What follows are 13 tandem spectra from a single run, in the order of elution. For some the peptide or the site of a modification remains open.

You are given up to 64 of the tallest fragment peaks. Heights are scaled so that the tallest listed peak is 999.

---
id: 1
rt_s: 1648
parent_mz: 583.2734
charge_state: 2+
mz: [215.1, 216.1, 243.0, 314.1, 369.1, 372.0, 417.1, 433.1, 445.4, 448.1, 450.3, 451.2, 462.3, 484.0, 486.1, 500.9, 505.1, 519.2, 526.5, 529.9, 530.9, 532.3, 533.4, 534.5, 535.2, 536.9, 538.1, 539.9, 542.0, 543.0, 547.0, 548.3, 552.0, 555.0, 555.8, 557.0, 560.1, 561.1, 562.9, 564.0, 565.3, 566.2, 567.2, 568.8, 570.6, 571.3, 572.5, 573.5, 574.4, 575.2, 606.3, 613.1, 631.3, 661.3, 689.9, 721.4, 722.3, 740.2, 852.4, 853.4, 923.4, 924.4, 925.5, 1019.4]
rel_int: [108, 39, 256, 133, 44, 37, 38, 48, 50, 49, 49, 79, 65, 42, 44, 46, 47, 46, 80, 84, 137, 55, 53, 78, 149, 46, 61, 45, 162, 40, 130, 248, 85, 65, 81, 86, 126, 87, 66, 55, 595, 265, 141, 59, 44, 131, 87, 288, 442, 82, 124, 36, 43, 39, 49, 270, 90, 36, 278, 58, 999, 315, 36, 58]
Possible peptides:
  LEAMDASTAEK (very high)
Monoisotopic mass: 1164.5333 Da; Precursor neutral mass: 1164.532 Da
Fragment assignments:
y4	448.1
y5 +S	535.2
y6 +A	606.3
y7 +D	721.4
y8 +M	852.4
y9 +A	923.4
y9 2+	462.3
b2 +LE	243.0
b3 +A	314.1
b5 +MD	560.1
b6 +A	631.3
b10	1019.4
b6-H2O	613.1
a2	215.1
a4	417.1
parent-H2O 2+	574.4
y7 13C	722.3
y8 13C	853.4
y9 13C	924.4

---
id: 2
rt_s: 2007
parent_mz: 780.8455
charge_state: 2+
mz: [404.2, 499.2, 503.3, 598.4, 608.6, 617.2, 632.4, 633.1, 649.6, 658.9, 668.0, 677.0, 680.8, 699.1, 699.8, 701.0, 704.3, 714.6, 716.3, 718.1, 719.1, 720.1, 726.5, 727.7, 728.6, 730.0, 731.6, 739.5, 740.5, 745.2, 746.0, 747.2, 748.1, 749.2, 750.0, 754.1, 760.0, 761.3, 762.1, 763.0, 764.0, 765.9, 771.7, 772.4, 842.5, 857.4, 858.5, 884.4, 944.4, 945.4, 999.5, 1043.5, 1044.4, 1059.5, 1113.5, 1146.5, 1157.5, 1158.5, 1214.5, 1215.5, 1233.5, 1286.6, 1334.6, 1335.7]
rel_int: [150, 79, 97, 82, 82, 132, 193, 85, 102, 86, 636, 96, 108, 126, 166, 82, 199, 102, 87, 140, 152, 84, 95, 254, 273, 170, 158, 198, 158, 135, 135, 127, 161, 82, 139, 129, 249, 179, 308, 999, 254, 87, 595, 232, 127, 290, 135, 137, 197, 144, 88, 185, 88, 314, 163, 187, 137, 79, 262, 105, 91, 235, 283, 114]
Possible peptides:
  SC(+57.02)VTNDGSTSYLEK (high)
Monoisotopic mass: 1559.6774 Da; Precursor neutral mass: 1559.676 Da
Fragment assignments:
y8	884.4
y9 +D	999.5
y10 +N	1113.5
y11 +T	1214.5
b7-H2O	716.3
parent-H2O 2+	771.7
y11 13C	1215.5

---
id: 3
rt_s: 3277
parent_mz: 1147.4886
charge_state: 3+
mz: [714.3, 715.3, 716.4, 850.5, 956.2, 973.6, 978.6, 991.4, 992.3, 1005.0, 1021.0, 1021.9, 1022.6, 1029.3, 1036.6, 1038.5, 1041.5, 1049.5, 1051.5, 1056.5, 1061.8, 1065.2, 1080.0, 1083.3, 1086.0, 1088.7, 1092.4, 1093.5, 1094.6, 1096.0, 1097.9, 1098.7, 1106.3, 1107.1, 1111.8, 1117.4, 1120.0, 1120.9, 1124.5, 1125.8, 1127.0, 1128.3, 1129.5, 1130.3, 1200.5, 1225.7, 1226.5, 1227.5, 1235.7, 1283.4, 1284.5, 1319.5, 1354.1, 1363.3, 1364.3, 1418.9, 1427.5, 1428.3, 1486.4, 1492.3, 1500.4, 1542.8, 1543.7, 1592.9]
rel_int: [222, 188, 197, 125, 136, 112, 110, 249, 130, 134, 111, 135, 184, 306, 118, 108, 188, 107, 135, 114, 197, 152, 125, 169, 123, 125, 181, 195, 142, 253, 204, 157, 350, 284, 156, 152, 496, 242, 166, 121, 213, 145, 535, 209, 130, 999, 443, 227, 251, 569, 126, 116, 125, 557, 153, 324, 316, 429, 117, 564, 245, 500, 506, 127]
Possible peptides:
  SGIVTEEC(+57.02)DPYFDQTGC(+57.02)QHPGC(+57.02)EPAYPTPK (high)
Monoisotopic mass: 3439.4431 Da; Precursor neutral mass: 3439.444 Da
Fragment assignments:
y18 2+	1021.9
y21 2+ +PYF	1225.7
y22 2+ +D	1283.4
y23 2+ +C(+57.02)	1363.3
y24 2+ +E	1427.5
y25 2+ +E	1492.3
y26 2+ +T	1542.8
b7	716.4
b9 +C(+57.02)D	991.4
b25 2+	1418.9
b26 2+ +Y	1500.4
b9 13C	992.3

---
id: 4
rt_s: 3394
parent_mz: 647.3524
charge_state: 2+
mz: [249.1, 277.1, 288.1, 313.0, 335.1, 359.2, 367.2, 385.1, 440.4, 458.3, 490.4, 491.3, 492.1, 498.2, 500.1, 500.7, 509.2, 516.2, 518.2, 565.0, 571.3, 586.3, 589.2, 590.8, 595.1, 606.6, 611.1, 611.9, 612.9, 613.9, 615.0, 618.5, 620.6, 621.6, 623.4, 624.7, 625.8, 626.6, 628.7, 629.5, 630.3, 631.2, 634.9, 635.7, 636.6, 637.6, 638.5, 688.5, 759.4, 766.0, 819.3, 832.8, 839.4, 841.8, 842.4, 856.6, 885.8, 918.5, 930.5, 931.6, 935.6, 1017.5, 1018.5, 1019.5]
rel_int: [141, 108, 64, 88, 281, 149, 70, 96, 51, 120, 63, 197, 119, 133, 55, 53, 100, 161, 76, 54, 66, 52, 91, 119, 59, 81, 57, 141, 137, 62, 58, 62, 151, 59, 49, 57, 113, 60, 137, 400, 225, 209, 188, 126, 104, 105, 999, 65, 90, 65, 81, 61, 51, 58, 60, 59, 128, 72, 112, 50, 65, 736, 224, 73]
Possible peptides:
  LYSGNLGMVALR (very high)
Monoisotopic mass: 1292.6911 Da; Precursor neutral mass: 1292.690 Da
Fragment assignments:
y2 +LR	288.1
y3 +A	359.2
y4 +V	458.3
y5 +M	589.2
y7 +LG	759.4
y9 +GN	930.5
y10 +S	1017.5
y10 2+	509.2
y11 2+ +Y	590.8
b2 +LY	277.1
b9	935.6
y5-H2O	571.3
b5-NH3	518.2
b8-NH3	819.3
b9-NH3	918.5
a2	249.1
parent-H2O 2+	638.5
y9 13C	931.6
y10 13C	1018.5

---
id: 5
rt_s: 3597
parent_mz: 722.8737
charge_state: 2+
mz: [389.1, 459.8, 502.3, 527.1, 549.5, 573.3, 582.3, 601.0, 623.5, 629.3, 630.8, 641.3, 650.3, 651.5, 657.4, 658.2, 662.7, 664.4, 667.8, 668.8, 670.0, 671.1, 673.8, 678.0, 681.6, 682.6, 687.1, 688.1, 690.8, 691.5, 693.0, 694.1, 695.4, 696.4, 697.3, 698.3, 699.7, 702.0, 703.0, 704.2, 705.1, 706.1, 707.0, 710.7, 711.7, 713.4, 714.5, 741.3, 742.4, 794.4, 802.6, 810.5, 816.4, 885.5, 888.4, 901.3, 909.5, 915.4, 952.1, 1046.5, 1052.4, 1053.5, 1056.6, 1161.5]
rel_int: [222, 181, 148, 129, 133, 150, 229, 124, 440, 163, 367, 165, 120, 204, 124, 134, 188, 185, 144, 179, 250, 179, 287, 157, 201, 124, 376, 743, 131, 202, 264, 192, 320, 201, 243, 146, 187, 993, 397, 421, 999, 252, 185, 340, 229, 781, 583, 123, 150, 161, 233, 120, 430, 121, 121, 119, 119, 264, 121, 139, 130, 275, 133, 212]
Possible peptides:
  IAVDMVNEALVDR (very high)
Monoisotopic mass: 1443.7392 Da; Precursor neutral mass: 1443.733 Da
Fragment assignments:
y3 +VDR	389.1
y4 +L	502.3
y5 +A	573.3
y7 +NE	816.4
y8 +V	915.4
y9 +M	1046.5
y10 +D	1161.5
y11 2+ +V	630.8
b6	629.3
parent-H2O 2+	713.4

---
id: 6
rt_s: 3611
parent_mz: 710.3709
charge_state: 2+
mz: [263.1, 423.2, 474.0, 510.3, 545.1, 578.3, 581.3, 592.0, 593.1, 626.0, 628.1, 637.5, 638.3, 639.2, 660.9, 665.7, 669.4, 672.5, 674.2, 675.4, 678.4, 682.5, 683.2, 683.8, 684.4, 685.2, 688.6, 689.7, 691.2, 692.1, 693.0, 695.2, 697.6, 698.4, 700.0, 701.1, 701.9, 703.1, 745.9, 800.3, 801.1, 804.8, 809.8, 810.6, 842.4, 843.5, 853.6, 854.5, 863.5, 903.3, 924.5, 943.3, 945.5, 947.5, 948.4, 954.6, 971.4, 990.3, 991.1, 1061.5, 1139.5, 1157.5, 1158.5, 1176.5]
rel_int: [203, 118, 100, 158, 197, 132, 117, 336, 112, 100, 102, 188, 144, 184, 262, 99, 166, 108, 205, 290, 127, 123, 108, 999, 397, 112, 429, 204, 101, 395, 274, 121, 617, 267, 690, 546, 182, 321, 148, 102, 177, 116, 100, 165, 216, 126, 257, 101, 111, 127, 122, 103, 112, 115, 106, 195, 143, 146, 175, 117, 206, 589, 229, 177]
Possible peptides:
  YTALEGLDVVDPK (high)
Monoisotopic mass: 1418.7293 Da; Precursor neutral mass: 1418.727 Da
Fragment assignments:
y6	672.5
y8 +GL	842.4
y9 +E	971.4
b5	578.3
b8 +GLD	863.5
b10 +VV	1061.5
b11 +D	1176.5
y8 13C	843.5

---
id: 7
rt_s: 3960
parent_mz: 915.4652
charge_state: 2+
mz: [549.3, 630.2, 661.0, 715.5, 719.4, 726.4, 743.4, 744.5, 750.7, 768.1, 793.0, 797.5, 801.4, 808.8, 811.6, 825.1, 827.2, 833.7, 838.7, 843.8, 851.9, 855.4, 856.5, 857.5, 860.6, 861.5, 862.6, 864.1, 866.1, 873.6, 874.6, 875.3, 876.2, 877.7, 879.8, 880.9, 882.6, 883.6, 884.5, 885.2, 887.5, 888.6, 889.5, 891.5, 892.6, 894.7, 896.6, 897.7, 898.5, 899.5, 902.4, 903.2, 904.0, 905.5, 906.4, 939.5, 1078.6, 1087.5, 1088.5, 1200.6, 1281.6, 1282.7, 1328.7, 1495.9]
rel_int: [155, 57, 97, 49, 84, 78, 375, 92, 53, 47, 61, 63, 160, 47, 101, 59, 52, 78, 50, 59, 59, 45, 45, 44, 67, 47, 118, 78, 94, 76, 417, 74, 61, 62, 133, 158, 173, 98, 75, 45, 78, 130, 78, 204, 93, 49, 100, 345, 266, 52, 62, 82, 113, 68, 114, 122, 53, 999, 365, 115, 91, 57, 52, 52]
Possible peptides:
  VEIC(+57.02)QLPVGDGITLC(+57.02)R (very high)
Monoisotopic mass: 1828.9175 Da; Precursor neutral mass: 1828.916 Da
Fragment assignments:
y4	549.3
y6 +GI	719.4
y8 +GD	891.5
y10 +PV	1087.5
y11 +L	1200.6
y12 +Q	1328.7
y14 2+ +IC(+57.02)	801.4
y15 2+ +E	866.1
b5	630.2
b6 +L	743.4
b8 +PV	939.5
b12	1281.6
b14 +TL	1495.9
b6-NH3	726.4
a6	715.5
parent-H2O 2+	906.4
b6 13C	744.5
y8 13C	892.6
y10 13C	1088.5
b12 13C	1282.7

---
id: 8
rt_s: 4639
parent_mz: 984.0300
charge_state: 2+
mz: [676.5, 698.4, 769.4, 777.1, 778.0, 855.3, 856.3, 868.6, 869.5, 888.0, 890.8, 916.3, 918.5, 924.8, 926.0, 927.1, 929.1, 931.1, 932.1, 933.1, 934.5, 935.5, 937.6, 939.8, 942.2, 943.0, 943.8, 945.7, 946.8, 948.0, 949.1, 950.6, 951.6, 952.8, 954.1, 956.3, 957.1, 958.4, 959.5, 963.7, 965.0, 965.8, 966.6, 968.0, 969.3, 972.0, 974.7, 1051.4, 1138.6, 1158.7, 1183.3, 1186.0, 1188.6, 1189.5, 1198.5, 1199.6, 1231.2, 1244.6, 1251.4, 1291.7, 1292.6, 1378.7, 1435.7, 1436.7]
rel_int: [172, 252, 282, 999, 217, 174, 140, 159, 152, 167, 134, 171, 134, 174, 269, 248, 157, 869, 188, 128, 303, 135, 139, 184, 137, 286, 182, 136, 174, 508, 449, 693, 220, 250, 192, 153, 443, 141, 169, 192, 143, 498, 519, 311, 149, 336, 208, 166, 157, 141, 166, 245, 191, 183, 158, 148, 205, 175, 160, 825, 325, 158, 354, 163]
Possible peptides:
  FADVVGSPYYVAPEVLLK (high)
Monoisotopic mass: 1966.0452 Da; Precursor neutral mass: 1966.045 Da
Fragment assignments:
y6	698.4
y7 +A	769.4
y8 +V	868.6
y11 +PYY	1291.7
y12 +S	1378.7
y13 +G	1435.7
b7	676.5
b11	1198.5
b11 13C	1199.6
y11 13C	1292.6
y13 13C	1436.7

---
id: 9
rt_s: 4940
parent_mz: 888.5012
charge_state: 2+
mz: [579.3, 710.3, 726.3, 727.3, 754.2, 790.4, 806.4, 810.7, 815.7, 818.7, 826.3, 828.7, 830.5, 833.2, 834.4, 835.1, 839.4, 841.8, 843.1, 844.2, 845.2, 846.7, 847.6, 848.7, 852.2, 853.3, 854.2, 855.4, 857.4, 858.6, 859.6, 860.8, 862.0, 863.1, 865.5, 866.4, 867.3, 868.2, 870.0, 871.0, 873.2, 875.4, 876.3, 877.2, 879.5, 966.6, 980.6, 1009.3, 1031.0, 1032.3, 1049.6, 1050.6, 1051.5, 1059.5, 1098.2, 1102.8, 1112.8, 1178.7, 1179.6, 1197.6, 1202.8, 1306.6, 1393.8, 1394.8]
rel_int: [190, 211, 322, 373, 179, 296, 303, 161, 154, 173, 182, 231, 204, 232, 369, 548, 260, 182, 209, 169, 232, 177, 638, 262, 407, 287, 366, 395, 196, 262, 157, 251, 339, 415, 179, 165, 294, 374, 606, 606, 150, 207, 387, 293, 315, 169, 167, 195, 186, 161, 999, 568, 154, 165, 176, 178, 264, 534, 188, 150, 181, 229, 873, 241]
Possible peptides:
  IGLVSQEPLLFMTSIK (high)
Monoisotopic mass: 1774.9903 Da; Precursor neutral mass: 1774.988 Da
Fragment assignments:
y5	579.3
y6 +F	726.3
y7 +L	839.4
y9 +PL	1049.6
y10 +E	1178.7
y11 +Q	1306.6
y12 +S	1393.8
b7	727.3
b11	1197.6
b7-NH3	710.3
b8-H2O	806.4
parent-H2O 2+	879.5
y12 13C	1394.8

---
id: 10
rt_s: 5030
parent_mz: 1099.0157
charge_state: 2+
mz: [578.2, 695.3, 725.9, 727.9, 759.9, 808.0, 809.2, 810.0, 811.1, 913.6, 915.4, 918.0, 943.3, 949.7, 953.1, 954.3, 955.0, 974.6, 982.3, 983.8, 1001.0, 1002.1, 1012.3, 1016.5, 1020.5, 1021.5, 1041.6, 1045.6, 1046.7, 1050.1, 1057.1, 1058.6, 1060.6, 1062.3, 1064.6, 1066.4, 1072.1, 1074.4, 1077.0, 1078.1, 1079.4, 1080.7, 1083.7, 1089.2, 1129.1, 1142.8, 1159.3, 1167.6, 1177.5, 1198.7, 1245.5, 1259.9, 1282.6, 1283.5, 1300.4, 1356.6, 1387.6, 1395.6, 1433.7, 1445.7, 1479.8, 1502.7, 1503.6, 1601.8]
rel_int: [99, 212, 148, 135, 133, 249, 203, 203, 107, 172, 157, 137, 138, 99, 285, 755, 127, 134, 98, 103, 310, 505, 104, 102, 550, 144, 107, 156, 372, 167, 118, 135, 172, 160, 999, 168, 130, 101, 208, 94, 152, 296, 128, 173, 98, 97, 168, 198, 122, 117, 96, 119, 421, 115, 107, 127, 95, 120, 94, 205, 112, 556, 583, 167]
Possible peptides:
  GDYFLVGYDFPSYIDAQAR (high)
Monoisotopic mass: 2196.0164 Da; Precursor neutral mass: 2196.017 Da
Fragment assignments:
y9	1020.5
y10 +F	1167.6
y11 +D	1282.6
y12 +Y	1445.7
y13 +G	1502.7
y14 +V	1601.8
b6	695.3
b8 +GY	915.4
b10 +DF	1177.5
y9 13C	1021.5
y11 13C	1283.5
y13 13C	1503.6

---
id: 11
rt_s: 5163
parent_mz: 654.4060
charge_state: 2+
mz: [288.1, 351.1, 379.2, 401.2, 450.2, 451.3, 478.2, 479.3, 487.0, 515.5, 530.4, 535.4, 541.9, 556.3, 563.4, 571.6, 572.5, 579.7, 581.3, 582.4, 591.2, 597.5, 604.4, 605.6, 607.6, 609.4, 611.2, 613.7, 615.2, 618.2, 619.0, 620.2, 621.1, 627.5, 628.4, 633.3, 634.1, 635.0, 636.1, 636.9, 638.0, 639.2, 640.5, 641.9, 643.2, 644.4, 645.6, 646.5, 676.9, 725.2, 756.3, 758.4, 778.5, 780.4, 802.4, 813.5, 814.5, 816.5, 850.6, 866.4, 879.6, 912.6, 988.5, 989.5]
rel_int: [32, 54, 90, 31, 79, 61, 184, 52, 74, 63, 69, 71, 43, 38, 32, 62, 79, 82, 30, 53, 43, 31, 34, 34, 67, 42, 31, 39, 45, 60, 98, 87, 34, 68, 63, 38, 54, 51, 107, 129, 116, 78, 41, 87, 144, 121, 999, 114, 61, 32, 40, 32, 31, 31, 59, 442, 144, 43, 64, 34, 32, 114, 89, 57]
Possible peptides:
  QPGLVGLLEILR (very high)
Monoisotopic mass: 1306.7973 Da; Precursor neutral mass: 1306.797 Da
Fragment assignments:
y2 +LR	288.1
y3 +I	401.2
y4 +E	530.4
y5 +L	643.2
y7 +GL	813.5
y8 +V	912.6
b8	778.5
b4-NH3	379.2
b5-NH3	478.2
b6-NH3	535.4
parent-H2O 2+	645.6
b5-NH3 13C	479.3
y7 13C	814.5

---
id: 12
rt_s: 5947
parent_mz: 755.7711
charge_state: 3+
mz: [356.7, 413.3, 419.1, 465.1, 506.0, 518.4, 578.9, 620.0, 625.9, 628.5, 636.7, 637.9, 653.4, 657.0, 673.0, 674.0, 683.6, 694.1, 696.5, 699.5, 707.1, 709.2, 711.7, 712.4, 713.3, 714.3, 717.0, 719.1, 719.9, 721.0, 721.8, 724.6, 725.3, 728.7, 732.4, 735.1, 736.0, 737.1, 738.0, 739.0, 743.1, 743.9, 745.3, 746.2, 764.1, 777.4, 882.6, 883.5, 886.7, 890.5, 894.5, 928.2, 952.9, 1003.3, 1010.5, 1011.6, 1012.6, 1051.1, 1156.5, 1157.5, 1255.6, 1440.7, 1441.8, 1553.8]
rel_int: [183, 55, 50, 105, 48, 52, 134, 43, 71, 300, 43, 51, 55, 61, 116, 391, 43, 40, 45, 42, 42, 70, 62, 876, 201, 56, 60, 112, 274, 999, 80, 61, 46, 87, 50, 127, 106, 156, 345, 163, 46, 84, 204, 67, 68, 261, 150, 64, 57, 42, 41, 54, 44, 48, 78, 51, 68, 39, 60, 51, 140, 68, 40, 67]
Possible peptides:
  IPGVGLLYTELVQGIPPVFPR (high)
Monoisotopic mass: 2264.2933 Da; Precursor neutral mass: 2264.291 Da
Fragment assignments:
y3 +FPR	419.1
y4 +V	518.4
y6 +PP	712.4
y6 2+	356.7
y7 2+ +I	413.3
y8 +G	882.6
y9 +Q	1010.5
b11	1156.5
b11 2+	578.9
b12 +V	1255.6
b12 2+	628.5
b14 +QG	1440.7
b14 2+	721.0
b15 +I	1553.8
b15 2+	777.4
y6 13C	713.3
y8 13C	883.5
y9 13C	1011.6
b11 13C	1157.5
b14 13C	1441.8

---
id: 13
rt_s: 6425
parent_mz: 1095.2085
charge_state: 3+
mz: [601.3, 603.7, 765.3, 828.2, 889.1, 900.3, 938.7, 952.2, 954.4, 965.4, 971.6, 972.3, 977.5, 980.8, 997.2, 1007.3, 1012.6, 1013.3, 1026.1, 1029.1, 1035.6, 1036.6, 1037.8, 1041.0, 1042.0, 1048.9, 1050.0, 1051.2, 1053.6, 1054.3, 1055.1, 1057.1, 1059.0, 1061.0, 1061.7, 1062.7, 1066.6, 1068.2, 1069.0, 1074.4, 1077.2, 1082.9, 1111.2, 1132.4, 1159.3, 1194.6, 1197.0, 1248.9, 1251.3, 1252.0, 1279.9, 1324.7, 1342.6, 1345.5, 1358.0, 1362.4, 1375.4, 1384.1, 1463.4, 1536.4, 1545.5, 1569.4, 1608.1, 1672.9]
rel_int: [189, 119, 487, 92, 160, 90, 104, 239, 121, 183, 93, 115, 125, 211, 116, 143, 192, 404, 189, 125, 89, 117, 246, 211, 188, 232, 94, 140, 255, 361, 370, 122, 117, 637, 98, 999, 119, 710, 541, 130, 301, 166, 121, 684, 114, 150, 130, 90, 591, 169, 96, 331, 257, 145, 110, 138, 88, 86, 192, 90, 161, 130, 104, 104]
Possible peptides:
  VLSSDVPSADSATADESLEMTVLTVFGDSVLK (low)
Precursor neutral mass: 3282.604 Da
Fragment assignments:
y7	765.3
y9 +TV	965.4
y30 2+	1536.4
b6	601.3
b16	1545.5
b21 2+	1054.3
b27 2+	1362.4
b29 2+ +DS	1463.4
b31 2+ +VL	1569.4
b25-H2O 2+	1251.3
b26-H2O 2+	1324.7

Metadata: Peptides were produced with trypsin as the protease. Fragmentation was done with CID. Fragment masses are of low resolution, good to about 0.5 m/z.